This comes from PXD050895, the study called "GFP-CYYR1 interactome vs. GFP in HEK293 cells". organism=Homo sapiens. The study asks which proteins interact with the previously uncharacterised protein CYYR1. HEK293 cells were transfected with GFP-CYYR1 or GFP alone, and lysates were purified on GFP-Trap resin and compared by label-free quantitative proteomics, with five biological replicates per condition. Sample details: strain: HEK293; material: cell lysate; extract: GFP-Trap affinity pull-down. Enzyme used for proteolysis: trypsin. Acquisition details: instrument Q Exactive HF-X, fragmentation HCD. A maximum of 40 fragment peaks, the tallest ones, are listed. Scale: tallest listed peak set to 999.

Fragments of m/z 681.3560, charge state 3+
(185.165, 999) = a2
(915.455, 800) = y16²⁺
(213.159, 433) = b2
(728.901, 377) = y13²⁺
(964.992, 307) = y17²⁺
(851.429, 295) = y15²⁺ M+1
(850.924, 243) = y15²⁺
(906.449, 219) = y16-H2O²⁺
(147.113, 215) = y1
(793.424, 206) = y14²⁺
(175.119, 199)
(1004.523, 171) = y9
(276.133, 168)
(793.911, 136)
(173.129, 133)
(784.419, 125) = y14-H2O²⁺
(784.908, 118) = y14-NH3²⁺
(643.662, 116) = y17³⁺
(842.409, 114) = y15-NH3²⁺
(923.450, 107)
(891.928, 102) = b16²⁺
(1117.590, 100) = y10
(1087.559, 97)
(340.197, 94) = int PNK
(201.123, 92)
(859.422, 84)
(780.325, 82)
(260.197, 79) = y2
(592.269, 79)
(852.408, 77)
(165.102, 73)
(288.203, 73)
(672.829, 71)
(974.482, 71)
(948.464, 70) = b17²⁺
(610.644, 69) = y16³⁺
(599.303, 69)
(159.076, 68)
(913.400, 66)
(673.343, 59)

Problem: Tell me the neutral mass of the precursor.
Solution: Neutral mass = 3 × (m/z − 1.00728) = 2041.046 Da.

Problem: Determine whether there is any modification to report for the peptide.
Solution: Nope.

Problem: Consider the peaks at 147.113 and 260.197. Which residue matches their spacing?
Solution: With a residue mass of 113.084, leucine or isoleucine (L/I) matches the gap of 113.084.

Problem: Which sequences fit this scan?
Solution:
1) IVEDEPNKICEADRVAIK (prob. 0.99)